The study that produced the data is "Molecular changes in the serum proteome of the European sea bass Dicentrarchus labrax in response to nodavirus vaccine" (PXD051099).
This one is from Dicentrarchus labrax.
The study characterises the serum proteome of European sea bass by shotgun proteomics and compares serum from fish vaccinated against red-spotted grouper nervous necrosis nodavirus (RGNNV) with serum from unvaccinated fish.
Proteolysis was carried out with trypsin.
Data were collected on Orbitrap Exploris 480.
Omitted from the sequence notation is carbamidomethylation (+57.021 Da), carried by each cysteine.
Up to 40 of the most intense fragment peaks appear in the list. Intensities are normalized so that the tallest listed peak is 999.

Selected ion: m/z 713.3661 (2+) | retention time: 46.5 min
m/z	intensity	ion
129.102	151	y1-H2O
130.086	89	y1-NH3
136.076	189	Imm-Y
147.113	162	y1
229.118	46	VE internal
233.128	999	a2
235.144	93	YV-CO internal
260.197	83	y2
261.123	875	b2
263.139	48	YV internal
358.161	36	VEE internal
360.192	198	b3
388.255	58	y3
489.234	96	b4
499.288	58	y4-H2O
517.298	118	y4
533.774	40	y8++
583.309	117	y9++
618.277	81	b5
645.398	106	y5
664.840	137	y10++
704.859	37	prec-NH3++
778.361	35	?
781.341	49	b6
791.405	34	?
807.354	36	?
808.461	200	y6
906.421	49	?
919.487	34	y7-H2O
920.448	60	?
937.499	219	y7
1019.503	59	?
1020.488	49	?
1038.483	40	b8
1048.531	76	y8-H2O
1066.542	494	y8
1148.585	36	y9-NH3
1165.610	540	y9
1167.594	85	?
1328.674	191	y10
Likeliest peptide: PYVEEYKEQLK
Match probability: 99%
Other candidates: none found
Mods: none
Molecular formula: C66H100N14O21
Calculated monoisotopic mass: 1424.7187 Da
Explained intensity: 93%
Bonds covered: 10 of 10
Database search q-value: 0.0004
Protein match: Apolipoprotein A-I (LOC127362115, A0A8P4GDQ8)
Position in protein: 207-217
Taxon: Dicentrarchus labrax
Specificity: one end was not made by the enzyme
Order not fixed by the main ion series: none